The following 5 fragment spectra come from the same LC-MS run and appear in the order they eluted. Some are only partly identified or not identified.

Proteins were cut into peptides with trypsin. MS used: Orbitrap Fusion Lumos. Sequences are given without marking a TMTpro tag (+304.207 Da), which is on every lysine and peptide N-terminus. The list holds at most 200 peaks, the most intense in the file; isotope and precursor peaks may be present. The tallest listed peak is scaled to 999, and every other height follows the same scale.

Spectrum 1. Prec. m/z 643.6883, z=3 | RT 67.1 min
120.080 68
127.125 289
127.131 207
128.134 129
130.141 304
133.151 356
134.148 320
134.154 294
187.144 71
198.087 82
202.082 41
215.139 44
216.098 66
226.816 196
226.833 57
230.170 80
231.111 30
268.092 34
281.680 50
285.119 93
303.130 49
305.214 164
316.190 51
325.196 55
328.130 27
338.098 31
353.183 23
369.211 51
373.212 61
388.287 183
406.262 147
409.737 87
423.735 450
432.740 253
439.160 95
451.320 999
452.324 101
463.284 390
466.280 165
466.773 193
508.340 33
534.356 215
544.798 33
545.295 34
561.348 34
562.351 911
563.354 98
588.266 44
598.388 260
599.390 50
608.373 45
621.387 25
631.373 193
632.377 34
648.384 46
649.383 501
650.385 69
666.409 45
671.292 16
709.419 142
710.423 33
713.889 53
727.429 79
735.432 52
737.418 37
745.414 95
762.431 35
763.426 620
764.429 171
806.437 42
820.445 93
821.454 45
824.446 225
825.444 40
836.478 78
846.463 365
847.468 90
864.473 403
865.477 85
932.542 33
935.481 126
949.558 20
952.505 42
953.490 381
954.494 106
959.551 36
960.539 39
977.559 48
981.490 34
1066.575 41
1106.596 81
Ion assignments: none
Best match: no confident match
Neutral mass: 1928.043 Da

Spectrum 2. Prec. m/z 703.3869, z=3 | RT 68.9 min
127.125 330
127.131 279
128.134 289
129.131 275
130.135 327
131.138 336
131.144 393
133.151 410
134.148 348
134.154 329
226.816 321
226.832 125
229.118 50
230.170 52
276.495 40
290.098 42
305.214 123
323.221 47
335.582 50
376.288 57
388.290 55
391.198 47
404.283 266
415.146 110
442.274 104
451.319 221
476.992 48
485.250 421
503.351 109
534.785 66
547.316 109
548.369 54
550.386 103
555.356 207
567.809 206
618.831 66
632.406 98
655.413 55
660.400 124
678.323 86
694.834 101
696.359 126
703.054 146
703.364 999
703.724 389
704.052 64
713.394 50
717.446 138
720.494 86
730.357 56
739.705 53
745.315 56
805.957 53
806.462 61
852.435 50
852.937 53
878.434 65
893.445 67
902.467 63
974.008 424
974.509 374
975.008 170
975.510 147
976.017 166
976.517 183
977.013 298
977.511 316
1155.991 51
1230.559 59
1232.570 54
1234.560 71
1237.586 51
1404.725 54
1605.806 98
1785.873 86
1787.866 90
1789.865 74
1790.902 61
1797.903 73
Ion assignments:
* 133.151 = reporter ion
* 131.144 = reporter ion
* 134.148 = reporter ion
* 131.138 = reporter ion
* 127.125 = reporter ion
* 134.154 = reporter ion
* 130.135 = reporter ion
* 128.134 = reporter ion
* 127.131 = reporter ion
* 129.131 = reporter ion
* 404.283 = b1
* 451.319 = y1
* 567.809 = y7(2+)
* 717.446 = b4
* 696.359 = y10(2+)
* 305.214 = cleaved tag
* 503.351 = b2
* 550.386 = y2
* 1605.806 = y12
* 720.494 = y4
* 376.288 = a1
Best match: VVVDAADYNDAVVK + a sodium ion in place of a proton (+21.982 Da) (site open) [fairly high]
Neutral mass: 2107.139 Da

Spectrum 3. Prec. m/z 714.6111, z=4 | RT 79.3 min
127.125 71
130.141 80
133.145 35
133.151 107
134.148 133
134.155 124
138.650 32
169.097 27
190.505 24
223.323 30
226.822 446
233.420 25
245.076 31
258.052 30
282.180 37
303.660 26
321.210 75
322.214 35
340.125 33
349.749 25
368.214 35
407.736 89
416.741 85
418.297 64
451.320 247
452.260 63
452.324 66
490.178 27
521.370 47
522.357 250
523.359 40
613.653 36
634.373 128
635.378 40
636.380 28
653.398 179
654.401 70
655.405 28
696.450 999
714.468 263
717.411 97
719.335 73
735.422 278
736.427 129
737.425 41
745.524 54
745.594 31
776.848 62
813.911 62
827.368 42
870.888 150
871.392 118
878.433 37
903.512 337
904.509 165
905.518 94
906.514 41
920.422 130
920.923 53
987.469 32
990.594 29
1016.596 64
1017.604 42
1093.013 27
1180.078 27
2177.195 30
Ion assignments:
* 903.512 = b6
* 735.422 = b4
* 522.357 = y2
* 451.320 = y1
* 653.398 = y3
* 904.509 = b6 isotope
* 870.888 = y13(2+)
* 134.148 = reporter ion
* 920.422 = y14(2+)
* 736.427 = b4 isotope
* 634.373 = b3
* 134.155 = reporter ion
* 871.392 = y13(2+) isotope
* 133.151 = reporter ion
* 717.411 = b4-18
* 905.518 = b6 2nd isotope
* 130.141 = reporter ion
* 719.335 = y10(2+)
* 127.125 = reporter ion
* 654.401 = y3 isotope
* 452.324 = y1 isotope
* 1016.596 = b7
* 418.297 = b1
* 776.848 = y11(2+)
* 920.923 = y14(2+) isotope
* 827.368 = y12(2+)
* 1017.604 = b7 isotope
* 737.425 = b4 2nd isotope
* 906.514 = b6 3rd isotope
* 523.359 = y2 isotope
* 635.378 = b3 isotope
* 282.180 = int PAI
* 133.145 = reporter ion
* 636.380 = b3 2nd isotope
* 655.405 = y3 2nd isotope
* 169.097 = int PA
Best match: LTDTPAIVSTDADEMSTQMAK plus a sodium ion in place of a proton (+21.982 Da), site not determined [fairly high]
Neutral mass: 2854.415 Da

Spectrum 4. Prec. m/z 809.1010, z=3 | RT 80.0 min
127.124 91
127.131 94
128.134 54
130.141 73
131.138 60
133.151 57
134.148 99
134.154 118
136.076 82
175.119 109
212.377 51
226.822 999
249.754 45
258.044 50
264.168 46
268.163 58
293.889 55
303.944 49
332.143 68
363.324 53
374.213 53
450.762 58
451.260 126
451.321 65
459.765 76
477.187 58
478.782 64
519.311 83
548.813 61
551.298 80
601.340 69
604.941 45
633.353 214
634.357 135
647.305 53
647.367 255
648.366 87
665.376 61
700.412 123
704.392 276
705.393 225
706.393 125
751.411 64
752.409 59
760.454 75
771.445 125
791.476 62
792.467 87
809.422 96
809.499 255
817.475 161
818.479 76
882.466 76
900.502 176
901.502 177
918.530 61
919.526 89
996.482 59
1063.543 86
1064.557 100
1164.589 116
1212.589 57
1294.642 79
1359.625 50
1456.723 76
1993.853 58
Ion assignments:
* 647.367 = b3
* 901.502 = b6-17
* 900.502 = y8
* 817.475 = b5
* 771.445 = y7
* 700.412 = y6
* 134.154 = reporter ion
* 1164.589 = y10
* 175.119 = y1
* 134.148 = reporter ion
* 127.131 = reporter ion
* 127.124 = reporter ion
* 648.366 = b3 isotope
* 1063.543 = y9
* 519.311 = b2
* 136.076 = imm Y
* 818.479 = b5 isotope
* 882.466 = y8-18
* 760.454 = b4
* 130.141 = reporter ion
* 601.340 = y5
* 332.143 = int TET
* 918.530 = b6
* 131.138 = reporter ion
* 133.151 = reporter ion
* 128.134 = reporter ion
* 374.213 = y3
Best match: VN(deam)QIGTLTETYEAVNLAQR [fairly high]
Bond coverage: 13 of 18; Neutral mass: 2424.281 Da; Order not shown by the fragments: V1-N2, L7-E9, N15-L16, A17-Q18

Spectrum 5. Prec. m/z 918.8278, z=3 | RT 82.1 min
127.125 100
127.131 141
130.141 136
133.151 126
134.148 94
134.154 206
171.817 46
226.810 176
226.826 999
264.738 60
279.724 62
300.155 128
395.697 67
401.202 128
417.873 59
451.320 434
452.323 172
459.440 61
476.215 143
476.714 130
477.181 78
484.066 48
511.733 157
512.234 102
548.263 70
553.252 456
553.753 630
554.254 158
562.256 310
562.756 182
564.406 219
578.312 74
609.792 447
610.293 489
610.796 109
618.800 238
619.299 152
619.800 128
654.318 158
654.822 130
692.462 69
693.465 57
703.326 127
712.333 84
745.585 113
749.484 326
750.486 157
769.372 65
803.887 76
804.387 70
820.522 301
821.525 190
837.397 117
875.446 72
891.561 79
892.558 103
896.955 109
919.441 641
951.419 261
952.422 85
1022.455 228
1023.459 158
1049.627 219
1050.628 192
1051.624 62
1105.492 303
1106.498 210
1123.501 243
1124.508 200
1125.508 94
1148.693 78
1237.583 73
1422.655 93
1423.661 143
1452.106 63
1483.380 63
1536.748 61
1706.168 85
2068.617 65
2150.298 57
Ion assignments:
* 451.320 = y1
* 749.484 = y4
* 1105.492 = b8-18
* 820.522 = y5
* 951.419 = b6
* 1123.501 = b8
* 1022.455 = b7
* 564.406 = y2
* 1049.627 = y8
* 1106.498 = b8-18 isotope
* 134.154 = reporter ion
* 1124.508 = b8 isotope
* 1050.628 = y8 isotope
* 821.525 = y5 isotope
* 452.323 = y1 isotope
* 1023.459 = b7 isotope
* 750.486 = y4 isotope
* 1423.661 = b11 isotope
* 127.131 = reporter ion
* 130.141 = reporter ion
* 401.202 = int DATI
* 300.155 = int IAD
* 133.151 = reporter ion
* 127.125 = reporter ion
* 134.148 = reporter ion
* 1125.508 = b8 2nd isotope
* 1422.655 = b11
* 952.422 = b6 isotope
* 891.561 = y6
* 1148.693 = y9
* 578.312 = b3
* 692.462 = y3
* 1051.624 = y8 2nd isotope
* 693.465 = y3 isotope
Best match: SGET(fo)EDATIADLAVGTAAGQIK [medium]
Neutral mass: 2753.462 Da